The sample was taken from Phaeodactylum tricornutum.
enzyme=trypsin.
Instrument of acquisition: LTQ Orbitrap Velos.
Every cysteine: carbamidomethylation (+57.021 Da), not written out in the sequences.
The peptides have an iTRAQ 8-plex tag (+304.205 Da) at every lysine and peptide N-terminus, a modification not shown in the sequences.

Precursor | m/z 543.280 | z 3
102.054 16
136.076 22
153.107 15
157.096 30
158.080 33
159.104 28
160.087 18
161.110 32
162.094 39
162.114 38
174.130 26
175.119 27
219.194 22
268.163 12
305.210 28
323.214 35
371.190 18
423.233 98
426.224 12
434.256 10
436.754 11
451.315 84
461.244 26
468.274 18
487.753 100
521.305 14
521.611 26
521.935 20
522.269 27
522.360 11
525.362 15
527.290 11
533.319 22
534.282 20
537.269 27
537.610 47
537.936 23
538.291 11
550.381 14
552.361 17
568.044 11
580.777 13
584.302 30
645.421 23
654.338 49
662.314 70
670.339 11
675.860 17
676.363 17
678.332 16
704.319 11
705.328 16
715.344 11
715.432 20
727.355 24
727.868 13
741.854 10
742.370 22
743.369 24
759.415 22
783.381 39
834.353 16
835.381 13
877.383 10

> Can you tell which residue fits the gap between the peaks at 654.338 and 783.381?
The separation is 129.043, consistent with glutamate (E) at residue mass 129.043.

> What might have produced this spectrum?
YADELRDTANR
Confidence: 0.95
Next best: -

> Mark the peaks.
487.75 = y8^2, 423.23 = y7^2, 654.34 = b3, 537.61 = precursor-NH3^3, 783.38 = b4, 584.30 = b7^2, 305.21 = tag ion, 537.27 = precursor-H2O^3, 175.12 = y1, 461.24 = y4, 727.36 = b10^2, 136.08 = Y immonium, 468.27 = b1, 102.05 = E immonium, 521.31 = b2-H2O, 580.78 = y10^2, 715.34 = y6-NH3, 670.34 = b9^2